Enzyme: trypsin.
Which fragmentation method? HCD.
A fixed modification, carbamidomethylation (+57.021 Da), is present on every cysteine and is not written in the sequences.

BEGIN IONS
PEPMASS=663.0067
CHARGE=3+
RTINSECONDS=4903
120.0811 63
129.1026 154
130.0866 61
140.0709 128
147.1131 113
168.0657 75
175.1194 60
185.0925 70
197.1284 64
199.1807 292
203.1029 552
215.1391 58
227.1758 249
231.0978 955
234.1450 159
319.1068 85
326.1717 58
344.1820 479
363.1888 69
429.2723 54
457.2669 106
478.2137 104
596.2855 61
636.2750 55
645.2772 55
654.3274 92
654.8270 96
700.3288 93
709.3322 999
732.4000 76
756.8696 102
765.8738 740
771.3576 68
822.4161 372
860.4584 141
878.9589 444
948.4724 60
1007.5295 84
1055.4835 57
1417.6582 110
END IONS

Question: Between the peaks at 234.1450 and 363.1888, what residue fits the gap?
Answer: The step is 129.0438; glutamate (E) has residue mass 129.0426 and matches it.

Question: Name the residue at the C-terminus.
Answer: Residue: lysine (K).

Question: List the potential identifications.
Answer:
  TELILPEQDRKADDESK - confident, 99%

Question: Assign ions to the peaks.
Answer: 147.1131 (y1 +K), 234.1450 (y2 +S), 363.1888 (y3 +E), 478.2137 (y4 +D), 948.4724 (y8), 596.2855 (y10++ +QD), 1417.6582 (y12 +PE), 709.3322 (y12++), 765.8738 (y13++ +L), 822.4161 (y14++ +I), 878.9589 (y15++ +L), 231.0978 (b2 +TE), 344.1820 (b3 +L), 457.2669 (b4 +I), 129.1026 (y1-H2O), 130.0866 (y1-NH3), 700.3288 (y12-H2O++), 756.8696 (y13-H2O++), 326.1717 (b3-H2O), 203.1029 (a2), 429.2723 (a4), 199.1807 (internal LI-CO), 227.1758 (internal LI)

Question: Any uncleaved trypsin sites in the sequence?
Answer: 2 in total, after R10 and K11.

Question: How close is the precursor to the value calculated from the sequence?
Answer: Calc. m/z 663.0041, error +3.9 ppm.